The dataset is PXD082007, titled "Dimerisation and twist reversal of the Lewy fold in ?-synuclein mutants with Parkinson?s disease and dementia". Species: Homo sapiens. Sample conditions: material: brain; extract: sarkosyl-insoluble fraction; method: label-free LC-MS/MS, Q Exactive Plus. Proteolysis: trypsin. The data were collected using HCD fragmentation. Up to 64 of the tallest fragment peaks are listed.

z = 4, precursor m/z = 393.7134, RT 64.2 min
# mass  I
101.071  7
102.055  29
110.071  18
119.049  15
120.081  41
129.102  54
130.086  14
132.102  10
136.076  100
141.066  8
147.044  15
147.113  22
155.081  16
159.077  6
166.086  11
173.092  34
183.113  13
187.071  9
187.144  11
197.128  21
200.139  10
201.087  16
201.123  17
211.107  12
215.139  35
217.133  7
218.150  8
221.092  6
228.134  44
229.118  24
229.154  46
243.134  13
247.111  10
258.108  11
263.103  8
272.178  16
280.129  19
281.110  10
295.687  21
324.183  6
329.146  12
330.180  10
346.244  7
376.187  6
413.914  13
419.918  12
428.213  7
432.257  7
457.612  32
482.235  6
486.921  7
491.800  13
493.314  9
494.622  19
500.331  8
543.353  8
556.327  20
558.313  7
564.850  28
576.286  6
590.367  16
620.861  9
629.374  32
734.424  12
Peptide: YGGPNHIVGSPFKAK - firm
Bonds covered: 7 of 14; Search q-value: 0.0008; Source protein: Filamin-B (FLNB, O75369); Organism: Homo sapiens; Precursor neutral mass: 1570.824 Da; Order not fixed by the main ion series: Y1-G2, G3-V8, G9-S10
Annotated peaks:
m/z 110.071: imm H
m/z 120.081: imm F
m/z 129.102: y_1-H2O
m/z 130.086: y_1-NH3
m/z 136.076: imm Y
m/z 147.113: y_1
m/z 200.139: y_2-H2O
m/z 201.123: y_2-NH3
m/z 218.150: y_2
m/z 221.092: b_2
m/z 295.687: y_5^2+
m/z 346.244: y_3
m/z 493.314: y_4
m/z 590.367: y_5
m/z 734.424: y_7